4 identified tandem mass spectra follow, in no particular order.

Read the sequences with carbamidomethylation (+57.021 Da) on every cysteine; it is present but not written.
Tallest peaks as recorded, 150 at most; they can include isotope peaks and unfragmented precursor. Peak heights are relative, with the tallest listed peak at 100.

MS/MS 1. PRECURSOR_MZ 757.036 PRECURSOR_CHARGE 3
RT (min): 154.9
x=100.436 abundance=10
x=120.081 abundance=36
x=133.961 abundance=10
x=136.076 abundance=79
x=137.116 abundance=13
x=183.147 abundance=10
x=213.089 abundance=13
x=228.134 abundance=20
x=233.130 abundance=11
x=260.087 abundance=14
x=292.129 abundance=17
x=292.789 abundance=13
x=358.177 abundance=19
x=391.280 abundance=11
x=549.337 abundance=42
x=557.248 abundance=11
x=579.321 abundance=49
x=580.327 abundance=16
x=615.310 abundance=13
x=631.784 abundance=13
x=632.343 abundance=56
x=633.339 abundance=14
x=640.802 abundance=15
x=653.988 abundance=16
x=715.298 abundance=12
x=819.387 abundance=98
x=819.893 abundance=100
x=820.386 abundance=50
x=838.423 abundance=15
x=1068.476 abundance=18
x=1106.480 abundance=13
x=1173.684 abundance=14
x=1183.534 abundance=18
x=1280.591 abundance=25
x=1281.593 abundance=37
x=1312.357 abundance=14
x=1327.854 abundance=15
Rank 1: YQLNLPPYPDTECVYRLQ - probable, 90%
Formula: C103H153N25O31S
Monoisotopic mass: 2268.0885 Da
Share of listed intensity explained: 64%
Bond coverage: 6 of 17
Protein: NAD(P)H-hydrate epimerase (NAXE, Q8NCW5)
Position in protein: 271-288
Matched peaks:
- 136.08: Y immonium
- 213.09: internal PD
- 228.13: internal LN
- 292.13: b2
- 358.18: internal PPY
- 579.32: y4
- 580.33: y4 isotope
- 615.31: b5-NH3
- 631.78: y10-H2O(2+)
- 632.34: b5
- 640.80: y10(2+)
- 819.39: y13(2+)
- 819.89: y13(2+) isotope
- 838.42: y6
- 1183.53: y9
- 1280.59: y10
- 1281.59: y10 isotope

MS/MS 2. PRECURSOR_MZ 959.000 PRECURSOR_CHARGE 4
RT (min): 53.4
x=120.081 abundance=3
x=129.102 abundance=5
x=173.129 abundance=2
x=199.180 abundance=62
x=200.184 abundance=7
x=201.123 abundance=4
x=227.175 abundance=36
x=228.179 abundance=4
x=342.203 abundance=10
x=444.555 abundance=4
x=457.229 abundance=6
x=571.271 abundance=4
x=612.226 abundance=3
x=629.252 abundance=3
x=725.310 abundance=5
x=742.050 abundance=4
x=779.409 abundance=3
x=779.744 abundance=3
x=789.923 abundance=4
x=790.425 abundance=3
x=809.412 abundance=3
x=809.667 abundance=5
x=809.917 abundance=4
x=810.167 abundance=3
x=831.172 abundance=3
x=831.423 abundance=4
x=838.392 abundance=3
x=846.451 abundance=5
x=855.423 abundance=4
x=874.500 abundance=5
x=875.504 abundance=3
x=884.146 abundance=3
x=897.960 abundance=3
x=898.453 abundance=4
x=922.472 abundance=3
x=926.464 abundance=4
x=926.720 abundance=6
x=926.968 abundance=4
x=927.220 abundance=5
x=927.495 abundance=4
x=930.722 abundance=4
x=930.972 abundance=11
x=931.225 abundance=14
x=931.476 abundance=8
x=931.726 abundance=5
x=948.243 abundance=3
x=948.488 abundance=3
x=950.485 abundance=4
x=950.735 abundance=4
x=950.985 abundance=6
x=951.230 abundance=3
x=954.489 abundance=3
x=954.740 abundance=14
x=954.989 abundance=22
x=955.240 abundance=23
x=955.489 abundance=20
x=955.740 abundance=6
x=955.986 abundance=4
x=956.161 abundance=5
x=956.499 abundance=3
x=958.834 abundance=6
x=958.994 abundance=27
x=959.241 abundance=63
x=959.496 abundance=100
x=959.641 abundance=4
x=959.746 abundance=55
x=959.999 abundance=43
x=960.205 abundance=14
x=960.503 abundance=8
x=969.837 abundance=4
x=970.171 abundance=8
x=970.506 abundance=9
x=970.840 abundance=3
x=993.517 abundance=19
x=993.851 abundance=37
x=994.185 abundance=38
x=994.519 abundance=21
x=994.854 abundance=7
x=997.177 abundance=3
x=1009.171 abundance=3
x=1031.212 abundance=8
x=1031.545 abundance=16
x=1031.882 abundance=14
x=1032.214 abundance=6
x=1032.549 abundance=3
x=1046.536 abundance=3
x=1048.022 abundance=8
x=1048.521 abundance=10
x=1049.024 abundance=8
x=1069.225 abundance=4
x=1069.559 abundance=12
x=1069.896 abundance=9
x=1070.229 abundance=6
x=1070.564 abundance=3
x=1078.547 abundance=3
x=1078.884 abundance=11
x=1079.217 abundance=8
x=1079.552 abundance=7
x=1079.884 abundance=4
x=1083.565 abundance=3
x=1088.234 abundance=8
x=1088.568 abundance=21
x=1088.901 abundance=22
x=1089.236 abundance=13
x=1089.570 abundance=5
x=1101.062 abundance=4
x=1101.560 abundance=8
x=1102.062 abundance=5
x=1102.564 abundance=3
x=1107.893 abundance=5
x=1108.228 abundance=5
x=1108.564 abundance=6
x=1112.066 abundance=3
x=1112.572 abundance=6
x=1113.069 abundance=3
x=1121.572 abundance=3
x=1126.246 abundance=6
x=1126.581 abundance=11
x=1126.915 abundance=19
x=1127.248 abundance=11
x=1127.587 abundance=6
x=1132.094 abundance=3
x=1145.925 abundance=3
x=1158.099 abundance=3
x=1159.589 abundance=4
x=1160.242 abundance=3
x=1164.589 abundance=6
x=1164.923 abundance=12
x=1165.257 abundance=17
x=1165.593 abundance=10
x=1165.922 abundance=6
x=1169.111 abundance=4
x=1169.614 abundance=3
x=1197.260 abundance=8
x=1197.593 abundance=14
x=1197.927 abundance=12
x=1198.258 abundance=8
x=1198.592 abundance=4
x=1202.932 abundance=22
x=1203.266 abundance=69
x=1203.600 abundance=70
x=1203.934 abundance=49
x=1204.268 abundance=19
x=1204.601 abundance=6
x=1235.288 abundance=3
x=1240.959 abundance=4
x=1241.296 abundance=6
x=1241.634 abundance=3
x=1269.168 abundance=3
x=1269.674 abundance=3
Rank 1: LLDDNGNIAEELSILKWNTDSVEEFLSEKLERI - secure, 99%
Formula: C169H270N42O59
Monoisotopic mass: 3831.9418 Da
Share of listed intensity explained: 72%
Bond coverage: 16 of 32
Protein: Selenoprotein F (SELENOF, O60613)
Position in protein: 133-165
Matched peaks:
- 120.08: F immonium
- 173.13: internal LS-CO
- 199.18: a2
- 200.18: a2 isotope
- 201.12: internal LS
- 227.18: b2
- 228.18: b2 isotope
- 342.20: b3
- 457.23: b4
- 571.27: b5
- 725.31: b7-NH3
- 779.41: y19(3+)
- 779.74: y19(3+) isotope
- 789.92: y13(2+)
- 790.43: y13(2+) isotope
- 838.39: b8-NH3
- 855.42: b8
- 874.50: y7
- 875.50: y7 isotope
- 897.96: y15(2+)
- 926.46: b9
- 930.72: y32(4+)
- 930.97: y32(4+) isotope
- 931.23: y32(4+) 2nd isotope
- 931.48: y32(4+) 3rd isotope
- 954.49: precursor-H2O(4+)
- 954.74: precursor-NH3(4+)
- 954.99: y16(2+)
- 955.49: y16(2+) isotope
- 955.99: y16(2+) 2nd isotope
- 958.99: precursor(4+)
- 959.24: precursor(4+) isotope
- 959.50: precursor(4+) 2nd isotope
- 959.75: precursor(4+) 3rd isotope
- 969.84: y24(3+)
- 970.17: y24(3+) isotope
- 970.51: y24(3+) 2nd isotope
- 970.84: y24(3+) 3rd isotope
- 993.52: y25(3+)
- 993.85: y25(3+) isotope
- 994.19: y25(3+) 2nd isotope
- 994.52: y25(3+) 3rd isotope
- 1031.21: y26(3+)
- 1031.55: y26(3+) isotope
- 1031.88: y26(3+) 2nd isotope
- 1032.21: y26(3+) 3rd isotope
- 1048.02: y17(2+)
- 1048.52: y17(2+) isotope
- 1049.02: y17(2+) 2nd isotope
- 1069.23: y27(3+)
- 1069.56: y27(3+) isotope
- 1069.90: y27(3+) 2nd isotope
- 1070.23: y27(3+) 3rd isotope
- 1088.23: y28(3+)
- 1088.57: y28(3+) isotope
- 1088.90: y28(3+) 2nd isotope
- 1089.24: y28(3+) 3rd isotope
- 1112.07: y18(2+)
- 1112.57: y18(2+) isotope
- 1113.07: y18(2+) 2nd isotope
- 1126.25: y29(3+)
- 1126.58: y29(3+) isotope
- 1126.92: y29(3+) 2nd isotope
- 1127.25: y29(3+) 3rd isotope
- 1164.59: y30(3+)
- 1164.92: y30(3+) isotope
- 1165.26: y30(3+) 2nd isotope
- 1165.59: y30(3+) 3rd isotope
- 1202.93: y31(3+)
- 1203.27: y31(3+) isotope
- 1203.60: y31(3+) 2nd isotope
- 1203.93: y31(3+) 3rd isotope

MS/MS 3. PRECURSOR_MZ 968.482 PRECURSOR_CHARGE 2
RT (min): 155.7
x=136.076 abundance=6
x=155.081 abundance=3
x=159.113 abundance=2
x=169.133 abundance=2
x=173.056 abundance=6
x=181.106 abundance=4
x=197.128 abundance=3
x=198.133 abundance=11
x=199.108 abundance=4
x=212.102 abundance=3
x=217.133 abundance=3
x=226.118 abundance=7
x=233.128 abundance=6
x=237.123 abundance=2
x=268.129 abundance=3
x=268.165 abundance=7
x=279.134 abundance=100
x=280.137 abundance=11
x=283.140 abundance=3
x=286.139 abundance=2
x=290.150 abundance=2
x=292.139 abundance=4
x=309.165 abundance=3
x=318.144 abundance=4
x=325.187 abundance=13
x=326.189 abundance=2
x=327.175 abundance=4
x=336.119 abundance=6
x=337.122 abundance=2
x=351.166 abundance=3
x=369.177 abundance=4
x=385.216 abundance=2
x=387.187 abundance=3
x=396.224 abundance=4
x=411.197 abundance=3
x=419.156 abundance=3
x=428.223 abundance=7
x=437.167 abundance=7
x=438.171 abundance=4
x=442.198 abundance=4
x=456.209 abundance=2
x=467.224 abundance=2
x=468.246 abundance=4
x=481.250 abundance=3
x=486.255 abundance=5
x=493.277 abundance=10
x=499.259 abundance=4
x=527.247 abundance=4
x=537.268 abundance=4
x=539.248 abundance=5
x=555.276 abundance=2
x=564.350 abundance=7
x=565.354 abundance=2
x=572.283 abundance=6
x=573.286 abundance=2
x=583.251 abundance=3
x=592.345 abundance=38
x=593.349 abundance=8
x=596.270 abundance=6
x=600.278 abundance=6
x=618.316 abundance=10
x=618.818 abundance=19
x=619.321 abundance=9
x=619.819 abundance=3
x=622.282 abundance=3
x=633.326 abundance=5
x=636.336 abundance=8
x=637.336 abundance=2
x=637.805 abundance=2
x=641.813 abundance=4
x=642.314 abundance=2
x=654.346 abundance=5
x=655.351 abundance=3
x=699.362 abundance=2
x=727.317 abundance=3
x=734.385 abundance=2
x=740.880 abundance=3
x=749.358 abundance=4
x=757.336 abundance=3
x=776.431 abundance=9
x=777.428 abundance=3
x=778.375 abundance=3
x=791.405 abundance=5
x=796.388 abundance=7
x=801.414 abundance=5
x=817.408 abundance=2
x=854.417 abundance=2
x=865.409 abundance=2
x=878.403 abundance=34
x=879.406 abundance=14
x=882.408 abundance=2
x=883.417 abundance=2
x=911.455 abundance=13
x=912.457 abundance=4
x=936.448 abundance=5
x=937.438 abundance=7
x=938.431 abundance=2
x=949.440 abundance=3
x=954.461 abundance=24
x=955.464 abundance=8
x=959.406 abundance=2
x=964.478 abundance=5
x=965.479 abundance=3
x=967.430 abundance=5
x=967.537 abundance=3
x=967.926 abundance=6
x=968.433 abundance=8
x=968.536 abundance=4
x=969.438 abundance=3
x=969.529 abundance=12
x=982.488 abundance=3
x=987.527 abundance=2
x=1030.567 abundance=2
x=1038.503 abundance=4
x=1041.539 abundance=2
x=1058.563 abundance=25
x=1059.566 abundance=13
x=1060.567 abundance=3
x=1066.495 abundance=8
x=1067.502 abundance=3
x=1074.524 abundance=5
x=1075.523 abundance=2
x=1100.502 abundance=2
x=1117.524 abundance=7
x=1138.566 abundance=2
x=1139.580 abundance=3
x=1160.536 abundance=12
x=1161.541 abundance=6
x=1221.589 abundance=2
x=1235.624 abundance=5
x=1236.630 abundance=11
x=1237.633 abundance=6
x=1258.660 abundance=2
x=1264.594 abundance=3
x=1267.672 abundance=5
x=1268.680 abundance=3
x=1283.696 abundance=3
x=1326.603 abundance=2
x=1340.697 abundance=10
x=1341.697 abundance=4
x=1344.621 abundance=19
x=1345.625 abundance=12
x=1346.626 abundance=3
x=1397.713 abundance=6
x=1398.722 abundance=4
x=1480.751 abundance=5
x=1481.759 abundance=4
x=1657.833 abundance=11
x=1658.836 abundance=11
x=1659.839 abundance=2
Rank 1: PVAPQVPSPGGAPGQGPYPY - secure, 99%
Formula: C90H130N22O26
Monoisotopic mass: 1934.9527 Da
Share of listed intensity explained: 50%
Bond coverage: 11 of 19
Matched peaks:
- 136.08: Y immonium
- 155.08: internal PG
- 169.13: a2
- 197.13: b2
- 212.10: internal PGG
- 226.12: internal PQ
- 268.17: b3
- 279.13: y2
- 280.14: y2 isotope
- 283.14: internal PGQ
- 318.14: internal GPY
- 325.19: internal PQV
- 326.19: internal PQV isotope
- 396.22: internal VAPQ
- 442.20: y3
- 467.22: internal PSPGGA
- 493.28: b5
- 539.25: y4
- 564.35: a6
- 565.35: a6 isotope
- 592.35: b6
- 593.35: b6 isotope
- 596.27: y5
- 600.28: internal PGQGPY
- 776.43: b8
- 777.43: b8 isotope
- 878.40: y8
- 879.41: y8 isotope
- 949.44: y9
- 987.53: b11
- 1030.57: a12
- 1041.54: b12-NH3
- 1058.56: b12
- 1059.57: b12 isotope
- 1060.57: b12 2nd isotope
- 1160.54: y12
- 1161.54: y12 isotope
- 1326.60: y14-H2O
- 1340.70: b15
- 1341.70: b15 isotope
- 1344.62: y14
- 1345.63: y14 isotope
- 1346.63: y14 2nd isotope
- 1397.71: b16
- 1398.72: b16 isotope
- 1657.83: b18
- 1658.84: b18 isotope
- 1659.84: b18 2nd isotope

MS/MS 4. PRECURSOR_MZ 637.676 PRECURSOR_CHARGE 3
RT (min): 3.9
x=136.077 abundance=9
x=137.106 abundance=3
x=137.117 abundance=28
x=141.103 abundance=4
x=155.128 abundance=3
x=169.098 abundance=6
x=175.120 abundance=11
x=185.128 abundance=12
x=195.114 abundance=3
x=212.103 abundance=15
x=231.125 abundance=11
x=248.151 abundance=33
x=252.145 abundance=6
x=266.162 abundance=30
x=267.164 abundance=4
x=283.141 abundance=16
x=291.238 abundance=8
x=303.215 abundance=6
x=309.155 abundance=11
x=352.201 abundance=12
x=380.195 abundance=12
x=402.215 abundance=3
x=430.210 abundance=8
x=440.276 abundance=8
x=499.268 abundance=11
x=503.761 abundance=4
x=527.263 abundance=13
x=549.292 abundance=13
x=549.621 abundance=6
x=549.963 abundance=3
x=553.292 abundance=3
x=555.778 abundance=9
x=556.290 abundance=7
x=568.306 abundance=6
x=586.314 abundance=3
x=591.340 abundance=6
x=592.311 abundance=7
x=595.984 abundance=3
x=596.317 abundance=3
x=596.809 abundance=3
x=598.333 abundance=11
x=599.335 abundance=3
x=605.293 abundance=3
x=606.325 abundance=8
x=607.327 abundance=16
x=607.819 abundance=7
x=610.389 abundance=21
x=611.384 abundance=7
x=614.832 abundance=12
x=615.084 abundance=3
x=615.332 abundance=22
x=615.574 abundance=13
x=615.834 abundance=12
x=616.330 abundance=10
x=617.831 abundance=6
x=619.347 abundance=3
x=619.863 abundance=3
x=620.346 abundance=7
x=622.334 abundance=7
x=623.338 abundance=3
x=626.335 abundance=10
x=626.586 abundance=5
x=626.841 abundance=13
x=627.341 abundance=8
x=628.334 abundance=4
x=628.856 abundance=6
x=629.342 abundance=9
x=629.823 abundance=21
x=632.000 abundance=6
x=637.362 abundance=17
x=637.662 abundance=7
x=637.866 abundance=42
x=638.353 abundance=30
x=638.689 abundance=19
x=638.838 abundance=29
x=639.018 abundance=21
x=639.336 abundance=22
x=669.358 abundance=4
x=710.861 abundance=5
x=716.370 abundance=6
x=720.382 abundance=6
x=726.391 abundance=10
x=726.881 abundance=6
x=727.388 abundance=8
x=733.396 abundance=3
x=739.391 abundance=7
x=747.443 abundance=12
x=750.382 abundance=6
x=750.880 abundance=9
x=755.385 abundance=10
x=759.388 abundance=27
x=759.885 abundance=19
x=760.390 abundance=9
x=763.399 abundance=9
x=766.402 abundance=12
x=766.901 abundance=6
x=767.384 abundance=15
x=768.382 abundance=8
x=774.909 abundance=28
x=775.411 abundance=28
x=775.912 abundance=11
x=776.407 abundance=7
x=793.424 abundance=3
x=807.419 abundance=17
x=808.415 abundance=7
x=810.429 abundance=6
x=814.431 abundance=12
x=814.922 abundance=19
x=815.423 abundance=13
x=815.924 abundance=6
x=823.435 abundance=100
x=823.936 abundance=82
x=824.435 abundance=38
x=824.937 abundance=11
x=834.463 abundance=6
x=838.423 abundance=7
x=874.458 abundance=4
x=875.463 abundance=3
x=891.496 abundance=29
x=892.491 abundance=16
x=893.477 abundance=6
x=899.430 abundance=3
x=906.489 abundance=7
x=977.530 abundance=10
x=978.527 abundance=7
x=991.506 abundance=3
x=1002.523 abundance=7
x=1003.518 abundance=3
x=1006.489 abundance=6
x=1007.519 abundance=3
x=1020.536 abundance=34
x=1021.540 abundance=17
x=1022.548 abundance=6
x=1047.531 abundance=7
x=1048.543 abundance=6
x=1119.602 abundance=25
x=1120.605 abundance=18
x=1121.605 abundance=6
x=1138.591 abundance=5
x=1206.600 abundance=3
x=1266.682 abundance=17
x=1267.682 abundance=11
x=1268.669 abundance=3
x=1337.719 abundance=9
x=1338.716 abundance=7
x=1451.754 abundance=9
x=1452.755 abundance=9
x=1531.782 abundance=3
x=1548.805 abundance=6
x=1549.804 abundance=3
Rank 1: HKPPNAFVEGSHGIHRK - secure, 99%
Formula: C85H131N29O22
Monoisotopic mass: 1910.0023 Da
Share of listed intensity explained: 49%
Bond coverage: 13 of 16
Protein: AP-2 complex subunit beta (AP2B1, P63010)
Position in protein: 575-591
Matched peaks:
- 195.11: internal PP
- 212.10: internal PN
- 248.15: b2-H2O
- 266.16: b2
- 267.16: b2 isotope
- 283.14: internal PNA
- 303.22: y2
- 309.16: internal PPN
- 380.20: internal PPNA
- 430.21: internal PNAF
- 440.28: y3
- 527.26: internal PPNAF
- 549.29: y15(3+)
- 549.62: y15(3+) isotope
- 556.29: b5-H2O
- 610.39: y5
- 626.34: internal PPNAFV
- 628.33: b6-NH3
- 632.00: precursor-NH3(3+)
- 669.36: y12(2+)
- 726.39: y13(2+)
- 747.44: y6
- 766.40: y14-NH3(2+)
- 766.90: y14-NH3(2+) isotope
- 774.91: y14(2+)
- 775.41: y14(2+) isotope
- 775.91: y14(2+) 2nd isotope
- 776.41: y14(2+) 3rd isotope
- 814.43: y15-H2O(2+)
- 814.92: y15-NH3(2+)
- 815.42: y15-NH3(2+) isotope
- 815.92: y15-NH3(2+) 2nd isotope
- 823.44: y15(2+)
- 823.94: y15(2+) isotope
- 824.44: y15(2+) 2nd isotope
- 824.94: y15(2+) 3rd isotope
- 834.46: y7
- 874.46: b8-NH3
- 875.46: b8-NH3 isotope
- 891.50: b8
- 1002.52: b9-H2O
- 1020.54: b9
- 1021.54: b9 isotope
- 1022.55: b9 2nd isotope
- 1119.60: y10
- 1120.61: y10 isotope
- 1121.61: y10 2nd isotope
- 1266.68: y11
- 1267.68: y11 isotope
- 1337.72: y12
- 1338.72: y12 isotope
- 1451.75: y13
- 1452.76: y13 isotope
- 1531.78: y14-NH3
- 1548.81: y14
- 1549.80: y14 isotope

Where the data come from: The sample was sourced from Homo sapiens. MS/MS fragmentation: HCD.